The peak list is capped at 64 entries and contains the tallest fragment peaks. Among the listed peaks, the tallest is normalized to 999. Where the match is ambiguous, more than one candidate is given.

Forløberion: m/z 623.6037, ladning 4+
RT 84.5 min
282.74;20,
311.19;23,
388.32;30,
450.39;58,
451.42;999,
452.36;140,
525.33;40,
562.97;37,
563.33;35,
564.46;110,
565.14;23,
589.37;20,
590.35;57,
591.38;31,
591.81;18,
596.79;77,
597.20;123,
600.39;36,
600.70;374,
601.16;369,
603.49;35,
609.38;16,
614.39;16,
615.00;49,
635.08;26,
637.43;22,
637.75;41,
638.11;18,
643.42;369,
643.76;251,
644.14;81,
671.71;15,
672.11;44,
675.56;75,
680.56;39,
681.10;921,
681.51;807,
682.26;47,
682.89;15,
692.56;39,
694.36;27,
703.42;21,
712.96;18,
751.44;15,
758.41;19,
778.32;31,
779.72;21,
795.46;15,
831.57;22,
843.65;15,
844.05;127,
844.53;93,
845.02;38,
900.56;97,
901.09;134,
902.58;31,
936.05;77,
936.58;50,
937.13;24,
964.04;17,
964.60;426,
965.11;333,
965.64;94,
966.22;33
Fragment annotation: 451.42: y1, 564.46: y2, 692.56: y4, 597.20: y15+++, 590.35: b3, 703.42: b4, 831.57: b5, 844.05: b14++, 900.56: b15++, 936.05: b16++, 964.60: b17++, 603.49: y3-H2O, 452.36: y1 isotope
Call: (+304.21)-IGDLQAFQGHGSGNLAGLK(+304.21), 0.99
Modifications: a TMTpro tag on the N-terminus and a TMTpro tag on K19
Monoisotopic mass: 2490.3840 Da
Bonds covered: 8 of 18
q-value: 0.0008
Residues whose order the peaks leave open: I1-D3, A6-N14

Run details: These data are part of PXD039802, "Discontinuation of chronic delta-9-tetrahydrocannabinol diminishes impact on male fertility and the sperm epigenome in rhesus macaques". Sample source (organism): Macaca mulatta. Adult male rhesus macaques consumed daily THC edibles with stepwise dose increases, then stopped THC; each animal served as its own control. Seminal fluid was sampled before THC, at moderate and heavy THC doses, and after discontinuation, and compared by TMT quantitative proteomics. Conditions of this sample: run type: fraction series; material: seminal fluid; mixed conditions: pre-THC, moderate THC, heavy THC and post-discontinuation samples plus pooled reference. Protein cleavage by trypsin. Note that the instrument was Orbitrap Fusion. MS2 resolution: low (0.5 m/z tolerance).